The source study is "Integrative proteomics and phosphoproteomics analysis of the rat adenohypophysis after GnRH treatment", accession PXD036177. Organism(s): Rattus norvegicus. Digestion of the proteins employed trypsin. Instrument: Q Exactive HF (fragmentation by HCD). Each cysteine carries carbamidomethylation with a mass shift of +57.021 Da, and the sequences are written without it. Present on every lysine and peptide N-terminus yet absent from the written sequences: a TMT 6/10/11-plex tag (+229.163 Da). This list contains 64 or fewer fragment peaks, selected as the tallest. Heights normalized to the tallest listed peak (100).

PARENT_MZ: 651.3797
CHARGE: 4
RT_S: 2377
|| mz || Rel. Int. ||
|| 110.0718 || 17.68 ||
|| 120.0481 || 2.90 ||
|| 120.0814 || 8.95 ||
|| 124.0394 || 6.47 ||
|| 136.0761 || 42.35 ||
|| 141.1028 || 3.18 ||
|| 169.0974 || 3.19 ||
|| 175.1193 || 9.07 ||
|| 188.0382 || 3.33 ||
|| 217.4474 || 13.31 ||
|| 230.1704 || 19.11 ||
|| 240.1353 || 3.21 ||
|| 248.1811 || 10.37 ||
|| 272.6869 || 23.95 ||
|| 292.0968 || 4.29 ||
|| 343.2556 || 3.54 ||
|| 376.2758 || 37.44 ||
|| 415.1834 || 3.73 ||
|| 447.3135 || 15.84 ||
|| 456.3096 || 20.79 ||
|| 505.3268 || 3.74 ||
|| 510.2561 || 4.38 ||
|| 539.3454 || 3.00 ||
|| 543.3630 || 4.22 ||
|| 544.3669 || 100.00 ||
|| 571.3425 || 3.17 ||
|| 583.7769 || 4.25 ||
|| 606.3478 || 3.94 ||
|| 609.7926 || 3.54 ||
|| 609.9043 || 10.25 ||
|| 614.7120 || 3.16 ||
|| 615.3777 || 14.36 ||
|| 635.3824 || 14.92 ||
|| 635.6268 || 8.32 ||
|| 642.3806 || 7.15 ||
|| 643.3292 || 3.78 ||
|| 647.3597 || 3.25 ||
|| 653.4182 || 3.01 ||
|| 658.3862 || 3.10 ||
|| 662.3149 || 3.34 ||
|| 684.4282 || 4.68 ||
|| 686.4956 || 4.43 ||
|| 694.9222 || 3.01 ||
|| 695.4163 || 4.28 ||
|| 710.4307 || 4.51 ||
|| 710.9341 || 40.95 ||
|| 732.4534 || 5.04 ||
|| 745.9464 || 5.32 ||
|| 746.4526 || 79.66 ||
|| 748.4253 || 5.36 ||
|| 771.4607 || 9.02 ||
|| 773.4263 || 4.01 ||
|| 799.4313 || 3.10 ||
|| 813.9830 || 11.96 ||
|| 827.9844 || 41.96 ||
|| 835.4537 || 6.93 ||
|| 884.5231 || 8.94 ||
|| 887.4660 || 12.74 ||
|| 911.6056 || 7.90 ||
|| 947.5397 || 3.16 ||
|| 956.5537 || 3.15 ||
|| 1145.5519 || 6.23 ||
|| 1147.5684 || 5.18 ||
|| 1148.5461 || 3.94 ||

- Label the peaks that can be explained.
  376.2758 is y1, 447.3135 is y2, 544.3669 is y3, 272.6869 is y3 2+, 748.4253 is y5, 835.4537 is y6, 686.4956 is b2, 911.6056 is b4, 456.3096 is b4 2+, 609.9043 is b7 2+, 653.4182 is b8 2+, 710.9341 is b9 2+, 746.4526 is b10 2+, 827.9844 is b11 2+, 884.5231 is b12 2+, 956.5537 is b14 2+, 684.4282 is y5-CH4SO, 771.4607 is y6-CH4SO, 947.5397 is b14-H2O 2+, 635.3824 is p-CH4SO 4+, 141.1028 is internal PA-CO, 169.0974 is internal PA, 292.0968 is internal SGM[Oxidation], 510.2561 is internal PPLSD, 136.0761 is Imm-Y, 230.1704 is intact tag

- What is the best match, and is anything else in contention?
  1. VKPQPPLSDAYLSGM[Oxidation]PAK (0.99)

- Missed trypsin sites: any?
  No missed sites.

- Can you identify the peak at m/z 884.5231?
  The peak at m/z 884.5231 belongs to b12 2+, i.e. the first 12 residues (VKPQPPLSDAYL), charge 2+.

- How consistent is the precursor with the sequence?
  Error +3.4 ppm vs. calculated m/z 651.3775.

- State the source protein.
  Large proline-rich protein BAG6 (Bag6, Q6MG49), residues 1046 to 1063 (not unique: other genes encoding it, 1).